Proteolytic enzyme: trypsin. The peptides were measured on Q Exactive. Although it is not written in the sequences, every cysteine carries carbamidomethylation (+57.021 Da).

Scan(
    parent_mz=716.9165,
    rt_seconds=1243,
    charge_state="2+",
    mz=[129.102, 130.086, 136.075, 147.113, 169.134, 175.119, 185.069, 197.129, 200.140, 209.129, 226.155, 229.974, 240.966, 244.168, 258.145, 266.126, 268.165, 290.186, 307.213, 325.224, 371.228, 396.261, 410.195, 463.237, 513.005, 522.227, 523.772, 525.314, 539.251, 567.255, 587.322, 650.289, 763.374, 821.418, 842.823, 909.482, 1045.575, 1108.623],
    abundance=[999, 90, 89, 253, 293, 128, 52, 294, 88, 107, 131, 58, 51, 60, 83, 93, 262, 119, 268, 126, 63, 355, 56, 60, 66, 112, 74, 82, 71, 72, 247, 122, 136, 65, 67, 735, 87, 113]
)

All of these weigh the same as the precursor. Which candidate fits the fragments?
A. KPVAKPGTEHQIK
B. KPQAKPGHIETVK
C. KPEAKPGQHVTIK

Candidate A, KPVAKPGTEHQIK. The counts of b and y ions that match are 9 for A, 2 for B and 3 for C.

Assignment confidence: very high
Assigned peaks:
129.102,y1-H2O+
130.086,y1-NH3+
147.113,y1+
169.134,internal PV-CO
197.129,internal PV
200.140,internal AK
209.129,b2-NH3+
226.155,b2+
266.126,internal HQ
268.165,internal PVA
307.213,b3-H2O+
325.224,b3+
371.228,y3-NH3+
396.261,b4+
522.227,internal PGTEH
525.314,y4+
587.322,b11++
650.289,internal PGTEHQ
909.482,y8+
1045.575,b10+
1108.623,y10+